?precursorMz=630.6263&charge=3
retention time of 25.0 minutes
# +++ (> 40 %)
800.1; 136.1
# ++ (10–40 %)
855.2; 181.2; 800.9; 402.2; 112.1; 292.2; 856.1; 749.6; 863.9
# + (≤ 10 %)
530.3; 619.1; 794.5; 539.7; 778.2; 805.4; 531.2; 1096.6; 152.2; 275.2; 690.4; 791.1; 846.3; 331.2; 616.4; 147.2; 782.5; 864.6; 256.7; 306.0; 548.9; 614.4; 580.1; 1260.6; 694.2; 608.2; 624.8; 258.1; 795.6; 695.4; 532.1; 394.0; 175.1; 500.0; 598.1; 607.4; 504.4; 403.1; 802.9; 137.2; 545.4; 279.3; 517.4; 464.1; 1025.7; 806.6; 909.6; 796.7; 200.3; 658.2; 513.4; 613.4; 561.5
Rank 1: YQTSRTEDDYTQAGVR
Confidence: 0.99
Next best: none in contention
Mods: none; Elemental formula: C78H120N24O31; Monoisotopic mass: 1888.8551 Da; Precursor mass error: +1.0 ppm; Protein match: Catalase (katA, A0A1S1NVM4); Protein's organism: Methylorubrum extorquens; Order taken from the database: S4-D8, Y10-T11, G14-V15
Peak identities: 136.1 = imm. Y, 175.1 = y1, 275.2 = b2-NH3, 292.2 = b2, 331.2 = y3, 402.2 = y4, 403.1 = y4 13C, 530.3 = y5, 548.9 = b9++, 613.4 = y6-H2O, 614.4 = y6-NH3, 619.1 = y11-H2O++, 749.6 = y13++, 794.5 = y7, 795.6 = y7 13C, 800.1 = y14++, 855.2 = y15-H2O++, 863.9 = y15++, 909.6 = y8, 1096.6 = b9

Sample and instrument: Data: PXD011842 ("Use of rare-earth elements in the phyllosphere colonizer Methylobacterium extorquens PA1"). Source species: Methylorubrum extorquens PA1. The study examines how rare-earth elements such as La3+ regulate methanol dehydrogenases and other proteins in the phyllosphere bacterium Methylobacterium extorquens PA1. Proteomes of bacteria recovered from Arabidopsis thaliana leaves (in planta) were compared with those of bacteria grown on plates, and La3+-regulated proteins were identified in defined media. Experimental condition: strain: PA1; material: bacterial cells. For digestion, trypsin was used. Instrument and fragmentation method: Orbitrap Fusion, HCD. Expect fragment mass errors of up to 0.5 m/z.